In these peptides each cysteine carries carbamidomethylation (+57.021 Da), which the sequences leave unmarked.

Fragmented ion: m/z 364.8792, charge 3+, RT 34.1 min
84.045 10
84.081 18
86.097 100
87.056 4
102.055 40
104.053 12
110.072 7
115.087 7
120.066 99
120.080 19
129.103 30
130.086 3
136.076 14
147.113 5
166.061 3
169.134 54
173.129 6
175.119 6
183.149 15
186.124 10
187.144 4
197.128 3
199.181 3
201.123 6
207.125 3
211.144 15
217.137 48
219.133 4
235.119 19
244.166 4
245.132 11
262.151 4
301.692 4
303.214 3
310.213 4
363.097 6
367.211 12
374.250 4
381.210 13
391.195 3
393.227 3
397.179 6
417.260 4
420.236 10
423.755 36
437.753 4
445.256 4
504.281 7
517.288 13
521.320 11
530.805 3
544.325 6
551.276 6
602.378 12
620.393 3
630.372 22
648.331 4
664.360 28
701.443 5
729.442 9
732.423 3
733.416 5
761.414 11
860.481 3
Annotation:
mz,ion
86.097,immonium L/I
120.066,y1
217.137,a2
102.055,y1-H2O
664.360,b6
235.119,int. PH
84.081,immonium K-NH3
183.149,int. PL-CO
211.144,int. PL
381.210,b7++
104.053,immonium M
761.414,b7
245.132,b2
420.236,int. GKPH
186.124,int. GK
110.072,immonium H
544.325,int. PHPLV
201.123,y2-H2O
733.416,a7
445.256,int. PHPL
437.753,b8++
310.213,int. PLV
219.133,y2
207.125,int. PH-CO
Top candidate: LMGKPHPLVT (95%)
Calculated mass: 1091.6161 Da
Share of listed intensity explained: 58%
Backbone bonds with an ion: 5 of 9
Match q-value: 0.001
From protein: Cytoplasmic aconitate hydratase (ACO1, P21399)
Location: 247-256
Species: Homo sapiens
Neutral mass: 1091.616 Da
Cleavage: one end was not made by the enzyme
Residues whose order the peaks leave open: L1-M2, G3-H6

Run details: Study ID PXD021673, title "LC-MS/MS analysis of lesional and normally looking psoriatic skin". The sample is from Homo sapiens. Proteolysis was carried out with trypsin. Instrument: Q Exactive; fragmentation: HCD.